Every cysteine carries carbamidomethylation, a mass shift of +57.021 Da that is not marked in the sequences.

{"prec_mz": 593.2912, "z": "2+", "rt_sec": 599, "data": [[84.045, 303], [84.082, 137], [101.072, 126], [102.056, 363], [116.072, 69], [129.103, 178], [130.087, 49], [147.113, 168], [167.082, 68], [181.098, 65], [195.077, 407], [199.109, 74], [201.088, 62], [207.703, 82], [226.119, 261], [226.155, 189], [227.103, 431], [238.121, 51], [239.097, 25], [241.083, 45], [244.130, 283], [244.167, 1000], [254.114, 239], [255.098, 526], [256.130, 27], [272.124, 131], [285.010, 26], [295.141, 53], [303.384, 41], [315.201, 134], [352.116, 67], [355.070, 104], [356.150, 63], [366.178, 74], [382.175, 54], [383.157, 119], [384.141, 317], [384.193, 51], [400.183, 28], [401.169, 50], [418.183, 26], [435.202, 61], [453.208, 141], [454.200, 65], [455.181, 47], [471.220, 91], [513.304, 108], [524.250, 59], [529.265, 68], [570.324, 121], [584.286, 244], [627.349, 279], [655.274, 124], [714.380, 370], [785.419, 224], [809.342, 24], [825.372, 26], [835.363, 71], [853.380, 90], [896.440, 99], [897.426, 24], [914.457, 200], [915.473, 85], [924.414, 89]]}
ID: QE(me)EASGGPTAPK
Match confidence: 0.90
PTMs: methylation on E2
Calculated monoisotopic mass: 1184.5673 Da
Precursor mass error: +0.4 ppm
Cleavages seen: 10 of 11
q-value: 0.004
Protein match: Vasodilator-stimulated phosphoprotein (VASP, P50552)
Species: Homo sapiens
Observed mass: 1184.568 Da
Matched peaks:
147.113 → y1
244.167 → y2
315.201 → y3
513.304 → y5
570.324 → y6
627.349 → y7
714.380 → y8
785.419 → y9
914.457 → y10
529.265 → y11 2+
272.124 → b2
401.169 → b3
129.103 → y1-H2O
130.087 → y1-NH3
226.155 → y2-H2O
896.440 → y10-H2O
897.426 → y10-NH3
254.114 → b2-H2O
255.098 → b2-NH3
383.157 → b3-H2O
384.141 → b3-NH3
454.200 → b4-H2O
455.181 → b4-NH3
655.274 → b7-H2O
853.380 → b9-H2O
924.414 → b10-H2O
101.072 → a1
244.130 → a2
584.286 → precursor-H2O 2+
181.098 → int(PT-H2O)
199.109 → int(PT)
201.088 → int(EA)
238.121 → int(GPT-H2O)
256.130 → int(GPT)
84.045 → imm E-H2O
84.082 → imm K-NH3
102.056 → imm E

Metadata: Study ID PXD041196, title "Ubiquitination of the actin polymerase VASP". The sample under study is from Homo sapiens. Sample details: strain: HEK293; material: immunoprecipitated Myc-VASP gel band; genotype: overexpression of Myc-tagged human VASP; treatment: MG-132; dose: 10 µM; time: 1 h; extract: Myc immunoprecipitation. Proteolysis: trypsin. Instrument: Q Exactive HF, HCD.